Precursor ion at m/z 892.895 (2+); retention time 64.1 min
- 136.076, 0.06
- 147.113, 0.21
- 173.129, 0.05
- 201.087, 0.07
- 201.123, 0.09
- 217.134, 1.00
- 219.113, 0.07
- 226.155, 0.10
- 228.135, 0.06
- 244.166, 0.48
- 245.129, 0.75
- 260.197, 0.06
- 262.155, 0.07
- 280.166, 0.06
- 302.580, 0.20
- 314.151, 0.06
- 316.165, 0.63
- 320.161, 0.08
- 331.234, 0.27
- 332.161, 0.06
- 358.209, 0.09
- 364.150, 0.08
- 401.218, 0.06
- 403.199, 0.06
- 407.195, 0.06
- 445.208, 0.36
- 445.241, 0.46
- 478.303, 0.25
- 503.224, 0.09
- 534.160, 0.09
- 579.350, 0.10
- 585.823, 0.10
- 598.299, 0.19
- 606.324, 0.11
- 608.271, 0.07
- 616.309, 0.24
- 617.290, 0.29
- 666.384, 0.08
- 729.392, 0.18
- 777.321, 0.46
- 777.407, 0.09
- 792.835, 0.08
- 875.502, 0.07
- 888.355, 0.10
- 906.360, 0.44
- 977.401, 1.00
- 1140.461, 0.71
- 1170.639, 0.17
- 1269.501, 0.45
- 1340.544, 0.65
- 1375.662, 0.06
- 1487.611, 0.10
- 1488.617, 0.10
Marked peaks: y_1 +K = 147.11 | y_2 +P = 244.17 | y_3 +N = 358.21 | y_6 +GDS = 617.29 | y_7 +C[Carbamidomethyl] = 777.32 | y_8 +E = 906.36 | y_9 +A = 977.40 | y_10 +Y = 1140.46 | y_11 +E = 1269.50 | y_13 +FA = 1487.61 | y_14 2+ +P = 792.84 | b_2 +LS = 201.12 | b_4 +PF = 445.24 | b_12 = 1340.54 | y_2-H2O = 226.16 | y_8-H2O = 888.36 | b_3-H2O = 280.17 | a_2 = 173.13 | internal AE = 201.09 | internal PF-CO = 217.13 | internal FA = 219.11 | internal PF = 245.13 | internal SPF-H2O = 314.15 | internal PFA = 316.17 | internal SPF = 332.16 | internal AEY = 364.15 | internal SPFA = 403.20 | internal PFAE = 445.21 | internal PFAEY = 608.27 | Imm-Y = 136.08 | y_13 M+1 = 1488.62
Peptide call: LSPFAEYAEC[Carbamidomethyl]GDSNPK (prob. 0.99)
Modified residues: carbamidomethylation on C10 | Source protein: 12-oxophytodienoate reductase 2 (KK1_025475, A0A151SD44) | Position in protein: 219-234 | Observed mass: 1783.775 Da

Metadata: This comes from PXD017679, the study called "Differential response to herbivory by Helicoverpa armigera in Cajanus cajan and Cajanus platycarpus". Species of origin: Cajanus cajan. Recorded for this sample: material: leaf. Enzyme: trypsin. MS/MS acquired on Q Exactive HF.